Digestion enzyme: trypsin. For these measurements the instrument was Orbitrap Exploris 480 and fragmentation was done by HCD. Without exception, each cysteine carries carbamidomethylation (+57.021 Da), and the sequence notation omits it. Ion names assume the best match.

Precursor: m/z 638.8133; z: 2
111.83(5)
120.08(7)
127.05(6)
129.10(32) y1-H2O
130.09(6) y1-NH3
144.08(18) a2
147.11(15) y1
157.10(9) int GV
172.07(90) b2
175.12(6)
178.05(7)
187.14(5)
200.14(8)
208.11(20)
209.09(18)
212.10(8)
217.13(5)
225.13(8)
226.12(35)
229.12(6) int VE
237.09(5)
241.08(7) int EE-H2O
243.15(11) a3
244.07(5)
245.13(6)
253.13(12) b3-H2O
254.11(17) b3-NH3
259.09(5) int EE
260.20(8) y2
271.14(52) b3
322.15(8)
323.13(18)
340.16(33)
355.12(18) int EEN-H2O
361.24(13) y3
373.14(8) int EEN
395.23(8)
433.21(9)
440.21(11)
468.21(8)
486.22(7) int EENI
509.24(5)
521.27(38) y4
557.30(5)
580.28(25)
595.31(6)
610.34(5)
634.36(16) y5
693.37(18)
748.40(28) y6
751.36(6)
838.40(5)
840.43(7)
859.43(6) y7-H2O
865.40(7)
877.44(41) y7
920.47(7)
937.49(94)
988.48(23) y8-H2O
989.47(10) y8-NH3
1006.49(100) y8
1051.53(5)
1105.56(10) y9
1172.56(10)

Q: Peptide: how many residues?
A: It contains 11 residues.

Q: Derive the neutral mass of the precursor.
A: Evaluating 2 × (m/z − 1.00728) gives 1275.612 Da.

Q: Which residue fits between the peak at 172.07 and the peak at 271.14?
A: The difference is 99.07, which corresponds to valine (V), residue mass 99.07.

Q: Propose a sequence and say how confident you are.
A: NGVEENICTLK (confident)

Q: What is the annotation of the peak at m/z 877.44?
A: What appears at m/z 877.44 is y7, namely the last 7 residues (ENICTLK), charge 1+.

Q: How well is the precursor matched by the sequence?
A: The expected m/z is 638.8137, making the error -0.7 ppm.

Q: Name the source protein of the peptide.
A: Glycinin G4 (GY4, P02858, Glycine max), residues 378 to 388 (shared; other genes: 2).

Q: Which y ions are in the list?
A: y1, y2, y3, y4, y5, y6, y7, y8 and y9.